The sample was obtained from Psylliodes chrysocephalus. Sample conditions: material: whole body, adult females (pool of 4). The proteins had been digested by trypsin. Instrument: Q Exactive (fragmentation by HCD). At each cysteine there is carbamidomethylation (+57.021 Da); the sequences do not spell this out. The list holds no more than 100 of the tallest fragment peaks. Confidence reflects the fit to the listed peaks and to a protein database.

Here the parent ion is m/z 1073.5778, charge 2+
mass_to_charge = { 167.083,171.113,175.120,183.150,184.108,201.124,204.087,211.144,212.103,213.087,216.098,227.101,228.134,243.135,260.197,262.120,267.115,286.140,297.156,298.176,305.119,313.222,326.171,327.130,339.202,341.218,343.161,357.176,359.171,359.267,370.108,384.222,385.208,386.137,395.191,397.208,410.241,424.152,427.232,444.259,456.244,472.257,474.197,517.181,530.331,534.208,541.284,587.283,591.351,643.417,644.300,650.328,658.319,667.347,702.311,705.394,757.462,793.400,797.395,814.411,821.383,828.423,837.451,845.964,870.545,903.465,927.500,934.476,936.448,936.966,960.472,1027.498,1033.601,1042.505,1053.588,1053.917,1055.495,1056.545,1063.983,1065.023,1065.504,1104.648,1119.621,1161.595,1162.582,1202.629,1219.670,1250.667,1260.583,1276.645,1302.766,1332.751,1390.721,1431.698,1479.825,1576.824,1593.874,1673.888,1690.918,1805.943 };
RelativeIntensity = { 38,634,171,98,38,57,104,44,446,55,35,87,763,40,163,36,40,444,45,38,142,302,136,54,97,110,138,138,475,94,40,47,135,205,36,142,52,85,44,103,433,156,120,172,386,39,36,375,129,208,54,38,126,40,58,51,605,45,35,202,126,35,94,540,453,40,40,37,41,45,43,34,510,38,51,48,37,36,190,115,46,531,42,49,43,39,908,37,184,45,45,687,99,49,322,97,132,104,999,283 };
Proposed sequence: AVGLDPNFLDAYINLGNVLK [99%]
Modifications: none
Theoretical neutral mass: 2145.1470 Da
Mass error: -2.8 ppm
Matched intensity: 75%
Backbone bonds with an ion: 16 of 19
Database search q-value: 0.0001
Protein match: UDP-N-acetylglucosamine--peptide N-acetylglucosaminyltransferase 110 kDa subunit (PSYICH_LOCUS1113, A0A9P0G4F6)
Position in protein: 235-254
Residues whose order the peaks leave open: A1-V2, G16-N17, L19-K20
Fragment assignments: {"y2": 260.20, "y3": 359.27, "y5": 530.33, "y6": 643.42, "y7": 757.46, "y8": 870.55, "y9": 1033.60, "y10": 1104.65, "y11": 1219.67, "y12": 1332.75, "y13": 1479.83, "y14": 1593.87, "y15": 1690.92, "y15++": 845.96, "y16": 1805.94, "y16++": 903.47, "b2": 171.11, "b3": 228.13, "b4": 341.22, "b5": 456.24, "b7": 667.35, "b8": 814.41, "b9": 927.50, "b10": 1042.51, "b12": 1276.65, "y11-NH3": 1202.63, "y14-NH3": 1576.82, "y15-NH3": 1673.89, "y15-NH3++": 837.45, "b8-NH3": 797.40, "a4": 313.22, "int. PN-CO": 184.11, "int. PN": 212.10, "int. DP": 213.09, "int. NF": 262.12, "int. GLD": 286.14, "int. LDP": 326.17, "int. DPN": 327.13, "int. PNF": 359.17, "int. LGNV": 384.22, "int. VGLD": 385.21, "int. PNFL": 472.26, "int. DPNF": 474.20, "int. PNFLD": 587.28, "int. PNFLDA": 658.32}